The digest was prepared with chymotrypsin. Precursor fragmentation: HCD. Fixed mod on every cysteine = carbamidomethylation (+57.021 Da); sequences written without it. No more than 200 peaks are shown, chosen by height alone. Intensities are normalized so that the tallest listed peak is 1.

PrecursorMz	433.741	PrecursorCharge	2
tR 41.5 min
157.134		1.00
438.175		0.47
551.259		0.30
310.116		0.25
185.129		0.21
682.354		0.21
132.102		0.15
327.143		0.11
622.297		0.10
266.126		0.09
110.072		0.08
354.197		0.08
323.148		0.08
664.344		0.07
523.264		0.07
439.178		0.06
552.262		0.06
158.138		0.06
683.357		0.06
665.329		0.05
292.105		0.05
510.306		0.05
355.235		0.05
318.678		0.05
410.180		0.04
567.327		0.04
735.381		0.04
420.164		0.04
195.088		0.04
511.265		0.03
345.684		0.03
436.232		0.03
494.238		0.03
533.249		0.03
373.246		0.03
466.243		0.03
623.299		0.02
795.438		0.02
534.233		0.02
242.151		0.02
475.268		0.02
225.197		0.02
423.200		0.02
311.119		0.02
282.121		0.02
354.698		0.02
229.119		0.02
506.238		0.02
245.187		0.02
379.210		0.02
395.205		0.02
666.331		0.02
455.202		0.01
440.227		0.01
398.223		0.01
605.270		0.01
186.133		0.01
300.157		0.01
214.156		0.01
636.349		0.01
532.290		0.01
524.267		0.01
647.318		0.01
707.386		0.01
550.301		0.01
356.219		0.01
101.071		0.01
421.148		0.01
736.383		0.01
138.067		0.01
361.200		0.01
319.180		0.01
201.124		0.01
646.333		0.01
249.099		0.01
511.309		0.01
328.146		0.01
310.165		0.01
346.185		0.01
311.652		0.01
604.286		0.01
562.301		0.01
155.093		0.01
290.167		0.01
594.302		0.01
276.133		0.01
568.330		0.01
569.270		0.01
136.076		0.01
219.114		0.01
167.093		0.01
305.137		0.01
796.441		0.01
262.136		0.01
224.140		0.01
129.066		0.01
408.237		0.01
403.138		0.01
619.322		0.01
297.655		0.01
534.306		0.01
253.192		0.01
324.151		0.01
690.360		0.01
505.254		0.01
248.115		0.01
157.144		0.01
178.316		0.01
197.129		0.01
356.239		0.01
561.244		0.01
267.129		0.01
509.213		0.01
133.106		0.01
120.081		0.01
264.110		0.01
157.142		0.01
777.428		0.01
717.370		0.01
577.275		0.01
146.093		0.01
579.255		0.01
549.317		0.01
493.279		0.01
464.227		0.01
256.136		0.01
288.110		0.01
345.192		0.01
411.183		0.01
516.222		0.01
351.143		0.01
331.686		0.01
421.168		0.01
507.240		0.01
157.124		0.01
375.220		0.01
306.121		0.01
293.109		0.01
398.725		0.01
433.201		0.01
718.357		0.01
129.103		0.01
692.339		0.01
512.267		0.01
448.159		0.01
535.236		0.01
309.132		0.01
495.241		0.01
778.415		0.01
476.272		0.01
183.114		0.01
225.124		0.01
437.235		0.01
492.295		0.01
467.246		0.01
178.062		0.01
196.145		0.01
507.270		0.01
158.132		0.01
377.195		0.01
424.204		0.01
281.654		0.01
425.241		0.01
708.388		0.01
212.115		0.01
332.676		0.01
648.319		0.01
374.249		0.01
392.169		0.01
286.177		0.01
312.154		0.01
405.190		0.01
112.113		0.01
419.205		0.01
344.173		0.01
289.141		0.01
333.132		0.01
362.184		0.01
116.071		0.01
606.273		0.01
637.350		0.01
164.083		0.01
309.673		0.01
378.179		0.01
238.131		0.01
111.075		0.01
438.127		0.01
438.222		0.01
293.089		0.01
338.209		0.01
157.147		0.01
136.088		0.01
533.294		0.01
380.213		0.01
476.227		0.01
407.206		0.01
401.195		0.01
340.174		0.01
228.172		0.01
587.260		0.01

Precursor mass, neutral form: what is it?
In daltons, 865.467, from (m/z − 1.00728) × 2.

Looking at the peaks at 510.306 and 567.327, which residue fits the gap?
The spacing of 57.021 matches glycine (G), whose residue mass is 57.021.

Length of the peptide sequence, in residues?
8 residues in total.

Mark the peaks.
132.102 y1; 245.187 y2; 373.246 y3; 510.306 y4; 567.327 y5; 682.354 y6; 795.438 y7; 398.223 y7++; 185.129 b2; 300.157 b3; 494.238 b5; 622.297 b6; 311.652 b6++; 735.381 b7; 355.235 y3-H2O; 356.219 y3-NH3; 492.295 y4-H2O; 493.279 y4-NH3; 550.301 y5-NH3; 664.344 y6-H2O; 665.329 y6-NH3; 332.676 y6-H2O++; 777.428 y7-H2O; 778.415 y7-NH3; 476.227 b5-H2O; 604.286 b6-H2O; 605.270 b6-NH3; 717.370 b7-H2O; 718.357 b7-NH3; 157.134 a2; 466.243 a5; 594.302 a6; 707.386 a7; 167.093 int GH-CO; 195.088 int GH; 201.124 int LD-CO; 214.156 int QL-CO; 229.119 int LD; 238.131 int HQ-CO; 242.151 int QL; 266.126 int HQ; 310.116 int DGH; 323.148 int GHQ; 379.210 int HQL; 423.200 int LDGH; 436.232 int GHQL; 438.175 int DGHQ; 101.071 imm(Q); 110.072 imm(H); 111.075 imm(H) isotope; 133.106 y1 isotope; 186.133 b2 isotope; 267.129 int HQ isotope; 311.119 int DGH isotope; 312.154 b6++ isotope; 324.151 int GHQ isotope; 356.239 y3-H2O isotope; 374.249 y3 isotope; 380.213 int HQL isotope; 398.725 y7++ isotope; 424.204 int LDGH isotope; 437.235 int GHQL isotope; 439.178 int DGHQ isotope; 467.246 a5 isotope; 495.241 b5 isotope; 511.309 y4 isotope; 568.330 y5 isotope; 606.273 b6-NH3 isotope; 623.299 b6 isotope; 666.331 y6-NH3 isotope; 683.357 y6 isotope; 708.388 a7 isotope; 736.383 b7 isotope; 796.441 y7 isotope

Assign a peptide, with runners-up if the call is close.
1. ALDGHQLL, probability 99%